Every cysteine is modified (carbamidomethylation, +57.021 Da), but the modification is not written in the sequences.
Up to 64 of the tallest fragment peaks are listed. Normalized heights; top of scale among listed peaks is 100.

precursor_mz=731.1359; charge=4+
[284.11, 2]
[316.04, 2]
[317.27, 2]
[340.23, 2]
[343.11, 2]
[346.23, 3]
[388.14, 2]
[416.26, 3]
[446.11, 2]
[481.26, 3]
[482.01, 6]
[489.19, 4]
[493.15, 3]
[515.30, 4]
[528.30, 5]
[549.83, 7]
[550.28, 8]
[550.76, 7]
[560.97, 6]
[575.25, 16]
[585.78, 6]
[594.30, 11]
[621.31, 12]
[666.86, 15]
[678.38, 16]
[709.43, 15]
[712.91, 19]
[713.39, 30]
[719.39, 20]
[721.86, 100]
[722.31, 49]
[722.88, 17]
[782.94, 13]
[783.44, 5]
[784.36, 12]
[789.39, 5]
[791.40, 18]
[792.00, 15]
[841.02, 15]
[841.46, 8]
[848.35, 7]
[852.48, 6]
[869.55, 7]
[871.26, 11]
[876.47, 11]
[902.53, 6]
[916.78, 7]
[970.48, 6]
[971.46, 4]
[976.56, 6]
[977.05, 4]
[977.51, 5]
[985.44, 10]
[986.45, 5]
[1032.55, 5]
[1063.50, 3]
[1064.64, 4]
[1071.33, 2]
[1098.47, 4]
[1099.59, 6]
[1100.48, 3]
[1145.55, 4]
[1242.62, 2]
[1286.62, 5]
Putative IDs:
- AQIERDTGVEAAVQVGHRIHSHQVQR (90%)
Modified residues: none; Elemental formula: C122H201N45O39; Calculated mass: 2920.5128 Da; Mass error: +0.6 ppm; Explained intensity: 21%; Cleavages seen: 9 of 25; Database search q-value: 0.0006; Neutral mass: 2920.514 Da; Stretches of unproven order: A1-D6, T7-G8, E10-A11, Q14-V15, G16-I19, H20-S21, H22-R26
Interpreted peaks:
[284.11, 2] "none"
[316.04, 2] "none"
[317.27, 2] "none"
[340.23, 2] "none"
[343.11, 2] "none"
[346.23, 3] "none"
[388.14, 2] "none"
[416.26, 3] "none"
[446.11, 2] "y7²⁺"
[481.26, 3] "none"
[482.01, 6] "none"
[489.19, 4] "none"
[493.15, 3] "none"
[515.30, 4] "none"
[528.30, 5] "none"
[549.83, 7] "none"
[550.28, 8] "none"
[550.76, 7] "none"
[560.97, 6] "none"
[575.25, 16] "none"
[585.78, 6] "none"
[594.30, 11] "none"
[621.31, 12] "b12²⁺"
[666.86, 15] "y5"
[678.38, 16] "none"
[709.43, 15] "none"
[712.91, 19] "none"
[713.39, 30] "b6"
[719.39, 20] "none"
[721.86, 100] "none"
[722.31, 49] "none"
[722.88, 17] "none"
[782.94, 13] "none"
[783.44, 5] "none"
[784.36, 12] "b15²⁺"
[789.39, 5] "none"
[791.40, 18] "y13²⁺"
[792.00, 15] "none"
[841.02, 15] "y14²⁺"
[841.46, 8] "none"
[848.35, 7] "none"
[852.48, 6] "none"
[869.55, 7] "none"
[871.26, 11] "b8"
[876.47, 11] "y15²⁺"
[902.53, 6] "none"
[916.78, 7] "none"
[970.48, 6] "none"
[971.46, 4] "none"
[976.56, 6] "y17²⁺"
[977.05, 4] "none"
[977.51, 5] "none"
[985.44, 10] "none"
[986.45, 5] "none"
[1032.55, 5] "none"
[1063.50, 3] "none"
[1064.64, 4] "none"
[1071.33, 2] "none"
[1098.47, 4] "none"
[1099.59, 6] "none"
[1100.48, 3] "none"
[1145.55, 4] "none"
[1242.62, 2] "none"
[1286.62, 5] "none"

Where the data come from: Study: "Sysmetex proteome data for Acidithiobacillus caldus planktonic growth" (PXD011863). Source species: Acidithiobacillus caldus. Conditions of this sample: material: planktonic cells. The protein sample was treated with trypsin for digestion. Instrument: LTQ Orbitrap Elite. The fragment scans are low resolution (about ±0.5 m/z).